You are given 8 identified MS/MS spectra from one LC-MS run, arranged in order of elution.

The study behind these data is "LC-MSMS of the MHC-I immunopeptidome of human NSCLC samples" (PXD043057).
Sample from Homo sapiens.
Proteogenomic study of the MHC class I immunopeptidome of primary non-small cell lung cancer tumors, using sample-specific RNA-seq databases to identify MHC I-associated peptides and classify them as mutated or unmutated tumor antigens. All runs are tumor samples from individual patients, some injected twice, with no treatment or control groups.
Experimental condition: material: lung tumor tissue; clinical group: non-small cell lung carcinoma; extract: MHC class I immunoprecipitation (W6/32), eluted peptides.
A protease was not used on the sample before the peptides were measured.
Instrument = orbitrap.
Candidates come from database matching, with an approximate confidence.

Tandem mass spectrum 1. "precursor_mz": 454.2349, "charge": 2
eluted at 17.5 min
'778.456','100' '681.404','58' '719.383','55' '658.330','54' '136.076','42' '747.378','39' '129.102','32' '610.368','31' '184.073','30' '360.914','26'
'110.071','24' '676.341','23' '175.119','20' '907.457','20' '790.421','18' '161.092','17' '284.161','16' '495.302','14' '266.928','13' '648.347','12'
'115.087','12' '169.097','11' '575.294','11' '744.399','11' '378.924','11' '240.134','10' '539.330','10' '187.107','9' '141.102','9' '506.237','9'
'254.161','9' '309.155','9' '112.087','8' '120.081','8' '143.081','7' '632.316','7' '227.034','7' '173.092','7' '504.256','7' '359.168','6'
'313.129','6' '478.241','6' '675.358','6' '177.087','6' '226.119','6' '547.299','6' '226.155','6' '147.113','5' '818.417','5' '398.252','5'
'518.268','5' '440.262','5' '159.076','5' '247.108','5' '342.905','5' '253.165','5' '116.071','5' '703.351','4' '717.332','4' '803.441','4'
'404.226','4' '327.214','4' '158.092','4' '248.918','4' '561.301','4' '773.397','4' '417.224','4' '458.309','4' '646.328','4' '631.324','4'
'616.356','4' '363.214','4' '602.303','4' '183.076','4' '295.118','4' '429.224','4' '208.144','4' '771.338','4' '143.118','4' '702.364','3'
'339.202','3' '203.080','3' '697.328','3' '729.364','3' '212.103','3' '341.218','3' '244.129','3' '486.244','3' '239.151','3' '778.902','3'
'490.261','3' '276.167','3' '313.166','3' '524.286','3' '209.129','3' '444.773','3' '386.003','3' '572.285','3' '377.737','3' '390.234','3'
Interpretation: RPYSATAAA - 99%
Theoretical neutral mass: 906.4559 Da
Matched intensity: 33%
Cleavages seen: 7 of 8
Source protein: DNA repair protein complementing XP-A cells (XPA, P23025)
Matched peaks: a7 (719.38), b6-18 (658.33), imm Y (136.08), b7 (747.38), b6 (676.34), p (907.46), a8 (790.42), y2 (161.09), a6 (648.35), b5 (575.29), b2 (254.16), imm R-17 (112.09), y2-18 (143.08), b4 (504.26), int(ATA-18) (226.12), a5 (547.30), b8 (818.42), b3 (417.22), b7-18 (729.36), int(ATA) (244.13), b4-18 (486.24)
Looks chimeric with: KPAAVRPPA/2 at m/z 453.78, with y2 (187.11), b2 (226.16), y3 (284.16), y4 (440.26), y5 (539.33), y6 (610.37), y7 (681.40), y8 (778.46)

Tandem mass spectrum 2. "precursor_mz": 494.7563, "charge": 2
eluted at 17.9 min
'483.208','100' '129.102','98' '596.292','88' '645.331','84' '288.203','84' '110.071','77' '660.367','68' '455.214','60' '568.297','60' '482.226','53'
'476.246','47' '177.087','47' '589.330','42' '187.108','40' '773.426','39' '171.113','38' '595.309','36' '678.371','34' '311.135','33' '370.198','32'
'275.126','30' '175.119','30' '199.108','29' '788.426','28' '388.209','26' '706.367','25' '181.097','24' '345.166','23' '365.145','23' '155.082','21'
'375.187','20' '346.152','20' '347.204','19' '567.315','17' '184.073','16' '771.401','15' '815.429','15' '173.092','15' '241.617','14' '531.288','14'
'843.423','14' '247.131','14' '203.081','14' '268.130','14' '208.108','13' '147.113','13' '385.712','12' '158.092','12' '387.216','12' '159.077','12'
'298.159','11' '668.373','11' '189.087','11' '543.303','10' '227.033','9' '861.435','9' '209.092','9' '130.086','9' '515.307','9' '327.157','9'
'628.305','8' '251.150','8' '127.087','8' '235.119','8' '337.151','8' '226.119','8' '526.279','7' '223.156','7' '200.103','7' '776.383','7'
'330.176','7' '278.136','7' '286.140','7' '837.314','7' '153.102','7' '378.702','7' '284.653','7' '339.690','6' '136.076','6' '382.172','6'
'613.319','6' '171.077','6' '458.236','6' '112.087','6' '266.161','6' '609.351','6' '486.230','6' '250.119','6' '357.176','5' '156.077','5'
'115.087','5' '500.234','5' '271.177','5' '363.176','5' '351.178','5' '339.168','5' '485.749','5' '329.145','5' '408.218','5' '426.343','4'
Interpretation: EAQAIETAR - 99%
Theoretical neutral mass: 987.4985 Da
Matched intensity: 17%
Cleavages seen: 6 of 8
Matched peaks: y6 (660.37), y4 (476.25), y5 (589.33), b3-18 (311.14), y1 (175.12), y7 (788.43), y3 (347.20), y7-17 (771.40), a2 (173.09), y7-18(2+) (385.71), y1-17 (158.09), y3-17 (330.18), b4-18 (382.17), y4-18 (458.24), imm R-17 (112.09), p-18(2+) (485.75), b3 (329.15)

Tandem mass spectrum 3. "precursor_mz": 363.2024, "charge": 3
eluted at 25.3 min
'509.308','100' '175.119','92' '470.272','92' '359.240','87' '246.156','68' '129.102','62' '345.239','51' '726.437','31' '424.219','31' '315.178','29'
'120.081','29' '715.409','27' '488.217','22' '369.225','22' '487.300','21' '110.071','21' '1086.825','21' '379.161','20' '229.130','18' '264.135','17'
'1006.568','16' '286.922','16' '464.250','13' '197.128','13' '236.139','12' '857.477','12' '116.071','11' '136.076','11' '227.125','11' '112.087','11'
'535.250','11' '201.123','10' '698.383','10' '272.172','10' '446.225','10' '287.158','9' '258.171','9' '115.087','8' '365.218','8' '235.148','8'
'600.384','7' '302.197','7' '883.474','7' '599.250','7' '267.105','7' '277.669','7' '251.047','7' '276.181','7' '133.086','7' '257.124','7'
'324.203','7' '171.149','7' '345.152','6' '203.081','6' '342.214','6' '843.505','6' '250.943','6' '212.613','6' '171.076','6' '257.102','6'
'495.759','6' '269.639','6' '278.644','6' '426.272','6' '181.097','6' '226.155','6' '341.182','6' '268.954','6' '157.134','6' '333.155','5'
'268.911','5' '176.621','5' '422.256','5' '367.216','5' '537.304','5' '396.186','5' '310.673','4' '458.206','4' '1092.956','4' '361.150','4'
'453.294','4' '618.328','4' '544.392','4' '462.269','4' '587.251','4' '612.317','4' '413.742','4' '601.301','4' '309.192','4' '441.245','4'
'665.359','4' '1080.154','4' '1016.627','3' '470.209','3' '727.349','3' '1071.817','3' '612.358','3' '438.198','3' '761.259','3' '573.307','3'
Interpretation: M(+15.99)PKDIQLAR - 99%
Theoretical neutral mass: 1086.5856 Da
Matched intensity: 40%
Cleavages seen: 7 of 8
Matched peaks: y1 (175.12), y4-17 (470.27), y3 (359.24), y2 (246.16), b4-64 (424.22), y6 (715.41), b4 (488.22), y4 (487.30), y2-17 (229.13), imm R-17 (112.09), y6-17 (698.38), y5 (600.38), y3-17 (342.21), y7 (843.51), int(IQLA) (426.27), b2-64 (181.10), int(PKD) (341.18), y7(2+) (422.26), b5-64 (537.30), y8-17(2+) (462.27), y7-17(2+) (413.74), b5 (601.30), b3-64 (309.19), b6-64 (665.36), b4-18 (470.21), a5 (573.31)

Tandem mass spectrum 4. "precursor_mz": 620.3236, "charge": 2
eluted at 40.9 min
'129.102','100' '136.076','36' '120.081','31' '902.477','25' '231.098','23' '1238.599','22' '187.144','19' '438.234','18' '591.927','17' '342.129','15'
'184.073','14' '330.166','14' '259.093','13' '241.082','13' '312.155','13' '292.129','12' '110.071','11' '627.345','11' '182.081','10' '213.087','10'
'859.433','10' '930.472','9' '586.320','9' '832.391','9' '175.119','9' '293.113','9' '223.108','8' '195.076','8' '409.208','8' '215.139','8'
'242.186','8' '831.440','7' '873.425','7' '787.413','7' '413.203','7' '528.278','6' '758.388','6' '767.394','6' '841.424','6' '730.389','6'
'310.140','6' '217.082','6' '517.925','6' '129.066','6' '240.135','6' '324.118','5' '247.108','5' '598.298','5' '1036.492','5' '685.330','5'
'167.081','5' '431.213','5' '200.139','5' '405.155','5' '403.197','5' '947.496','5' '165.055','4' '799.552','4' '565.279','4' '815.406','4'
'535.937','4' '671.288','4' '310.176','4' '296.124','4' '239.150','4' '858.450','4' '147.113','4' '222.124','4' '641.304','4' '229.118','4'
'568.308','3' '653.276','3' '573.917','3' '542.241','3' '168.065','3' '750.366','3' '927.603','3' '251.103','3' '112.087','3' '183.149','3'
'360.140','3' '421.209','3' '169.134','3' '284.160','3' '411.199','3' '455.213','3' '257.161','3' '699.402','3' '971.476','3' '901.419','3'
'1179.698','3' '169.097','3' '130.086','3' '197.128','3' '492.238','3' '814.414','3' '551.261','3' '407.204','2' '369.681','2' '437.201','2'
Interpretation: RELEVMTAKY - 90%
Theoretical neutral mass: 1238.6329 Da
Matched intensity: 17%
Cleavages seen: 7 of 9
Source protein: Nuclear mitotic apparatus protein 1 (NUMA1, Q14980)
Matched peaks: imm Y (136.08), a8 (902.48), b5 (627.35), y1 (182.08), b7 (859.43), b8 (930.47), a7 (831.44), b4 (528.28), b6 (758.39), a6 (730.39), y2 (310.18), imm R-17 (112.09), y7(2+) (421.21)

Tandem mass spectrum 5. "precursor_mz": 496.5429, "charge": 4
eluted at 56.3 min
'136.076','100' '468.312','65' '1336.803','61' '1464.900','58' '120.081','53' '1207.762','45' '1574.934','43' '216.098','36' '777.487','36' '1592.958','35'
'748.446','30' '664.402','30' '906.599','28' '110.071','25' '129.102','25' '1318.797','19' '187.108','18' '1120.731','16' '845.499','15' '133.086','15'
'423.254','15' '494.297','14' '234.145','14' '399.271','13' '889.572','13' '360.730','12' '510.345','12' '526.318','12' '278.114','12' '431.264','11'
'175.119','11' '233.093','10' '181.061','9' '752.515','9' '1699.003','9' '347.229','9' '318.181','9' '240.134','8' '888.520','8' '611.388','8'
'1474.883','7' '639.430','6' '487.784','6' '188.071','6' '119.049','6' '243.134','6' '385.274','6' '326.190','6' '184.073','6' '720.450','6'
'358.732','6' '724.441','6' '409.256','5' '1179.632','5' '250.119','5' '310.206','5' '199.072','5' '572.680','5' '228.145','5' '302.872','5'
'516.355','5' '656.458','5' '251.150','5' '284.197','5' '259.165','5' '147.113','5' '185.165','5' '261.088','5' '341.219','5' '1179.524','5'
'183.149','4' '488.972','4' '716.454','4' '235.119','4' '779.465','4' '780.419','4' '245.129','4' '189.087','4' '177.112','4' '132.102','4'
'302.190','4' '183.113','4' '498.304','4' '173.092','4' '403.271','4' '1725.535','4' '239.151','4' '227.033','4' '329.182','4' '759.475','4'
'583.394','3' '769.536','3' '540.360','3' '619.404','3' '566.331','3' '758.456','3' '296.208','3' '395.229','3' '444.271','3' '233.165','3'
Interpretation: YNIQKESTLHLVLRLR - 99%
Theoretical neutral mass: 1982.1425 Da
Matched intensity: 40%
Cleavages seen: 11 of 15
Matched peaks: imm Y (136.08), y11 (1336.80), y12 (1464.90), y10 (1207.76), y13 (1592.96), y7 (906.60), imm H (110.07), y11-18 (1318.80), y9 (1120.73), y7-17 (889.57), y8(2+) (510.35), b2 (278.11), y1 (175.12), y6-17 (752.52), y5-17 (639.43), y6(2+) (385.27), y12-17(2+) (724.44), a2 (250.12), y7(3+) (302.87), y5 (656.46), int(LH) (251.15), b2-17 (261.09), y12(3+) (488.97), int(ST) (189.09), y6 (769.54), y4-17 (540.36)
Looks chimeric with: SQLGIFISK/2 at m/z 496.79, with y1 (147.11), b2 (216.10), y2 (234.15), b3 (329.18), y3 (347.23), y4 (494.30), y6 (664.40), y7 (777.49)

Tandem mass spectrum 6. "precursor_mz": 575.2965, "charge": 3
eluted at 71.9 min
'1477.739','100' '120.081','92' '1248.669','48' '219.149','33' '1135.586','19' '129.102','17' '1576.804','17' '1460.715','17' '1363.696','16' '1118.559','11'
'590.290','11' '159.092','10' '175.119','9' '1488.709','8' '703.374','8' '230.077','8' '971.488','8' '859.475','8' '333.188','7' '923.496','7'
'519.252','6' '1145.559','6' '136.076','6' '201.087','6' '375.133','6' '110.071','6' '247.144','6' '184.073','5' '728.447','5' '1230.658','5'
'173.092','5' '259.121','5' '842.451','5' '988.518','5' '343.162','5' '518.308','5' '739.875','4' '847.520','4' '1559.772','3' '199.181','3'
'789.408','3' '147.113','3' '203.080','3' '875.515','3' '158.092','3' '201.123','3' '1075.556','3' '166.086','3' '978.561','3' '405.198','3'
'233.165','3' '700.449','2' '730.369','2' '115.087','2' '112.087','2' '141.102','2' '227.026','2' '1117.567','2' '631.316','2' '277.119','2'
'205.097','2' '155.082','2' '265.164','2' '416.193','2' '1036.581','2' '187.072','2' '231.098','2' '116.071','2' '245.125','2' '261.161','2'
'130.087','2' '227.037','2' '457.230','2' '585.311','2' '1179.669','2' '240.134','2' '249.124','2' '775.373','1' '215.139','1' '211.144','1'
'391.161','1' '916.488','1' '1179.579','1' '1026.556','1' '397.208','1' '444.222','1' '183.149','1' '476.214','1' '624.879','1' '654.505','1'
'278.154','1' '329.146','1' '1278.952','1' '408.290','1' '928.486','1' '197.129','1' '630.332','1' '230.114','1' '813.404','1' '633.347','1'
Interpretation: FVNDIFERIAGEASR - 99%
Theoretical neutral mass: 1722.8689 Da
Matched intensity: 72%
Cleavages seen: 12 of 14
Matched peaks: y13 (1477.74), imm F (120.08), y11 (1248.67), a2 (219.15), y10 (1135.59), y14 (1576.80), y13-17 (1460.72), y12 (1363.70), y10-17 (1118.56), y6 (590.29), y1 (175.12), y7 (703.37), int(ND) (230.08), y9-17 (971.49), y8 (859.48), y3 (333.19), y5 (519.25), int(EA) (201.09), b2 (247.14), y11-18 (1230.66), int(EA-28) (173.09), y8-17 (842.45), y9 (988.52), int(NDI) (343.16), y14-17 (1559.77), y1-17 (158.09), int(IF-28) (233.17), y13-18(2+) (730.37), imm R-17 (112.09), b9-17 (1117.57), int(FE) (277.12), int(GE) (187.07), y2-17 (245.13), int(IF) (261.16), int(FE-28) (249.12), y4-18 (444.22), b4 (476.21), int(VND) (329.15)

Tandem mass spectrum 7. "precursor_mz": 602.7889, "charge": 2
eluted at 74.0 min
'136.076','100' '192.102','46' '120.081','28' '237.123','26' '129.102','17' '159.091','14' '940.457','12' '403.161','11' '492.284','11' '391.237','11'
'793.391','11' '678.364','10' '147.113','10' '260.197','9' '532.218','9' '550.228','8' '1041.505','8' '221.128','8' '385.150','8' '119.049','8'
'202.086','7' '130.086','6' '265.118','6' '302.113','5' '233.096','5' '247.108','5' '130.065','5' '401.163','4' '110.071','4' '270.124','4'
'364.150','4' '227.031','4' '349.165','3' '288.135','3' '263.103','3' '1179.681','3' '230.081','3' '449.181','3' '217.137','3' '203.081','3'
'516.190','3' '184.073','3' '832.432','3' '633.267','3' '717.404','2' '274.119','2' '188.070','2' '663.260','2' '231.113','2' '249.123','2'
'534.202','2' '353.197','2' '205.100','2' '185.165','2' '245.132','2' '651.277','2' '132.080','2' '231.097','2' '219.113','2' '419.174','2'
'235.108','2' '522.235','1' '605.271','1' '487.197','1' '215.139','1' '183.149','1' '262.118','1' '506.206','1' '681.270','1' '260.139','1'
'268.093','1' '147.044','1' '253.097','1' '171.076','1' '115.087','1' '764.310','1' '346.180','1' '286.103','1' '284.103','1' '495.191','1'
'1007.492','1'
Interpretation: YTFDWTMLK - 99%
Theoretical neutral mass: 1203.5634 Da
Matched intensity: 72%
Cleavages seen: 8 of 8
Matched peaks: imm Y (136.08), imm F (120.08), a2 (237.12), y1-18 (129.10), imm W (159.09), y7 (940.46), int(DWT) (403.16), y4 (492.28), y3 (391.24), y6 (793.39), y5 (678.36), y1 (147.11), y2 (260.20), int(TFDW) (550.23), y8 (1041.51), int(TF-28) (221.13), int(DWT-18) (385.15), y1-17 (130.09), b2 (265.12), int(DW) (302.11), int(TM) (233.10), b2-18 (247.11), int(WTM-18) (401.16), int(WT-18) (270.12), int(TFD) (364.15), int(WT) (288.14), int(FD) (263.10), int(FDW) (449.18), int(ML-28) (217.14), int(DW-28) (274.12), int(TF-18) (231.11), int(TF) (249.12), int(DWTM) (534.20), int(TM-28) (205.10), int(ML) (245.13), int(WTM) (419.17), int(FD-28) (235.11), int(WT-28) (260.14), int(TML) (346.18)

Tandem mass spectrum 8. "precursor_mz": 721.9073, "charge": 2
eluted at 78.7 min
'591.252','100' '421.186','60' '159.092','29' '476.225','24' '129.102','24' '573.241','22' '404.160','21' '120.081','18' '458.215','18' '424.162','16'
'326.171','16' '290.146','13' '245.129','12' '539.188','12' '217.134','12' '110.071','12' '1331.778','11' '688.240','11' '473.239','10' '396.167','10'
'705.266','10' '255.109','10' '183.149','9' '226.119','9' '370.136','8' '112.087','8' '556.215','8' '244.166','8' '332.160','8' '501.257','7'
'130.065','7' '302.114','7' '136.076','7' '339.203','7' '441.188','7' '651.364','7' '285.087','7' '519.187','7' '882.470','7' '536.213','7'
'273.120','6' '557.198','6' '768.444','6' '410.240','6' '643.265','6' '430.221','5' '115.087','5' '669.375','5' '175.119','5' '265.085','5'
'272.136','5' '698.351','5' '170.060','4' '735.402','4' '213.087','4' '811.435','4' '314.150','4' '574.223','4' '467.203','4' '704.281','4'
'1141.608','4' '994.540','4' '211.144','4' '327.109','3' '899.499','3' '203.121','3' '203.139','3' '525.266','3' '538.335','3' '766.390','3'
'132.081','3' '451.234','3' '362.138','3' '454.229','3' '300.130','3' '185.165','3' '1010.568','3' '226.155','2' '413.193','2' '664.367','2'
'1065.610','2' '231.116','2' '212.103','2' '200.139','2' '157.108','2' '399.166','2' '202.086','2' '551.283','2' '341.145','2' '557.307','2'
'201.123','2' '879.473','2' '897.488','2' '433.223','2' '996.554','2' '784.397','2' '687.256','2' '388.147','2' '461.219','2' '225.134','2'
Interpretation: FPLDPQLAKMVIA - 90%
Theoretical neutral mass: 1441.8003 Da
Matched intensity: 10%
Cleavages seen: 8 of 12
Source protein: ATP-dependent RNA helicase DHX15 (DHX15, O43143)
Matched peaks: imm F (120.08), b2 (245.13), a2 (217.13), b4 (473.24), b8 (882.47), b6 (698.35), b7 (811.44), b10 (1141.61), y2 (203.14), b9 (1010.57)